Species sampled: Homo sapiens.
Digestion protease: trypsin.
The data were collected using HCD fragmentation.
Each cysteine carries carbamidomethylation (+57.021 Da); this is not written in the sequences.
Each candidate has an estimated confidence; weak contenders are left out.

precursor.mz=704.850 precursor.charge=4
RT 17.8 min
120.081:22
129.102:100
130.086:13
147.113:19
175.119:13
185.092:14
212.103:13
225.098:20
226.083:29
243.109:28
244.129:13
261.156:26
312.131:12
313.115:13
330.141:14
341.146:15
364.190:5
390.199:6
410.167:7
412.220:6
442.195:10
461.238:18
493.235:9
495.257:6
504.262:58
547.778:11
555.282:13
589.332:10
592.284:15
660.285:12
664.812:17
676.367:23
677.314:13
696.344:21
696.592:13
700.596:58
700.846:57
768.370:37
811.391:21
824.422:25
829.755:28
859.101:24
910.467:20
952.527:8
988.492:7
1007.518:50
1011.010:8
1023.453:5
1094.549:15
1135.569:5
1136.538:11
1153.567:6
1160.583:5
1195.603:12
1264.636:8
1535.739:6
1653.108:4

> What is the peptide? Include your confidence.
QNSPAGNKENIKPNETSPSFSKAENK (firm, 99%)

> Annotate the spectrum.
mz,ion
120.08,F immonium
129.10,y1-H2O
130.09,y1-NH3
147.11,y1
185.09,int SP
212.10,int PN
225.10,b2-H2O
226.08,b2-NH3
243.11,b2
244.13,y2-NH3
261.16,y2
312.13,b3-H2O
313.12,b3-NH3
330.14,b3
341.15,int PNE
390.20,y3
410.17,b4-NH3
412.22,y7^2
442.20,int PNET
461.24,y4
495.26,y9-H2O^2
504.26,y9^2
547.78,y10^2
555.28,y15^3
589.33,y5
676.37,y6
700.60,precursor-NH3^4
700.85,precursor-NH3^4 M+1
768.37,y14^2
829.76,y23^3
910.47,y8
1007.52,y9
1023.45,b10-NH3
1094.55,y10
1136.54,b11-NH3
1153.57,b11
1195.60,y11
1264.64,b12-NH3
1535.74,y14

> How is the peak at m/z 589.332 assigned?
The ion at m/z 589.332 is y5, corresponding to the last 5 residues (KAENK), charge 1+.

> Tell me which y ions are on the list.
y1, y2, y3, y4, y5, y6, y7, y8, y9, y10, y11, y14, y15 and y23.